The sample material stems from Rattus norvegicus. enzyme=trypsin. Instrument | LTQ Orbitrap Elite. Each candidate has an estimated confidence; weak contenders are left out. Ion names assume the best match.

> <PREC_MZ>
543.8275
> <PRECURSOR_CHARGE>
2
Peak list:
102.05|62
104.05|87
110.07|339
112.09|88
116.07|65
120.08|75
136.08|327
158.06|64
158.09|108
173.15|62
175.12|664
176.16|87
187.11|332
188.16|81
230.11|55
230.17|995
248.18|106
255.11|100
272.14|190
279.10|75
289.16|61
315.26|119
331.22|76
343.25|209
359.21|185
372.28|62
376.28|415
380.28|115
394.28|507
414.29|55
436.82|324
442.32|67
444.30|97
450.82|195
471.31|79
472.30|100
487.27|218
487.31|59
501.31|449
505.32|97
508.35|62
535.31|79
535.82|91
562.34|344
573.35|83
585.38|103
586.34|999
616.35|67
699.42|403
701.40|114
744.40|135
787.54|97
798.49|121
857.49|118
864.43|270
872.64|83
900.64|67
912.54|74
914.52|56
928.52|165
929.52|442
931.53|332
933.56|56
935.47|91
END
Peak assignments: y1 at 175.12, y2 at 289.16, y4 at 501.31, y5 at 616.35, y6 at 744.40, b1 at 343.25, b2 at 471.31, b3 at 586.34, b4 at 699.42, b5 at 798.49, b6 at 912.54, y1-NH3 at 158.09, y2-NH3 at 272.14, a1 at 315.26, precursor-NH3++ at 535.31, Imm-R-NH3 at 112.09, tag ion at 230.17, precursor-NH3++ isotope at 535.82
Likeliest peptide: [+229.1629]-LQDLVNR (99%)
Modified residues: a TMT 6/10/11-plex tag on the N-terminus
Elemental formula: C44[13C]4H84N13[15N]O14
Calculated monoisotopic mass: 1085.6396 Da
Precursor mass error: +0.8 ppm
Explained intensity: 41%
Bonds covered: 6 of 6
From protein: Retinoblastoma-binding protein 5 (Rbbp5, A6IC52)
Protein positions: 245-251
Organism: Rattus norvegicus
Order not fixed by the main ion series: none